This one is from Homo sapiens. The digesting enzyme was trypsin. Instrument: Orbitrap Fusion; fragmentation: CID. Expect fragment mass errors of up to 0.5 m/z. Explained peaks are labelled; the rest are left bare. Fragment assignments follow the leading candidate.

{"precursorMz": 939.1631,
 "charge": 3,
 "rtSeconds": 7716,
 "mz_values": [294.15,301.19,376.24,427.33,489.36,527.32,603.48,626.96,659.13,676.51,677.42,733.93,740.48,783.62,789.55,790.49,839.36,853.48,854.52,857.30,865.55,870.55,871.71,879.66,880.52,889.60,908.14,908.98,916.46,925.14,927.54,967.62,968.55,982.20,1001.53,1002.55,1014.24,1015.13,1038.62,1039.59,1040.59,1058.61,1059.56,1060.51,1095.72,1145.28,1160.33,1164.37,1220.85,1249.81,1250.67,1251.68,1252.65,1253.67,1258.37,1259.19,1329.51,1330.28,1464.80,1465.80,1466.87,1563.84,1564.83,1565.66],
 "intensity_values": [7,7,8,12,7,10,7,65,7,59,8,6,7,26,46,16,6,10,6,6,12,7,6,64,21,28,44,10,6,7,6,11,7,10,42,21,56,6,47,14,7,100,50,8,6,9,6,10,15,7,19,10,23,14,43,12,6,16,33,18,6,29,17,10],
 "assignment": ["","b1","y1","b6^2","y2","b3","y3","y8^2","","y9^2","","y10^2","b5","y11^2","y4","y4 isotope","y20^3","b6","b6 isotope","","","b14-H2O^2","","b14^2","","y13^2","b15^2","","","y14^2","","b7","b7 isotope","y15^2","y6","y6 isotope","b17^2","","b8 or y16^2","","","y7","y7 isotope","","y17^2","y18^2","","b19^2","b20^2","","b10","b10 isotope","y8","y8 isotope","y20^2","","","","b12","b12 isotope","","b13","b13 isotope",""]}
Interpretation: [TMT6plex]-APEVNLNAPDVDVH[Carbamidomethyl]GPDWNLK[TMT6plex] - 90%
Formula: C120[13C]8H197N31[15N]2O38
Monoisotopic mass: 2814.4706 Da
Precursor mass error: -1.1 ppm
Share of listed intensity explained: 85%
Source protein: Neuroblast differentiation-associated protein AHNAK (AHNAK, Q09666)
Organism: Homo sapiens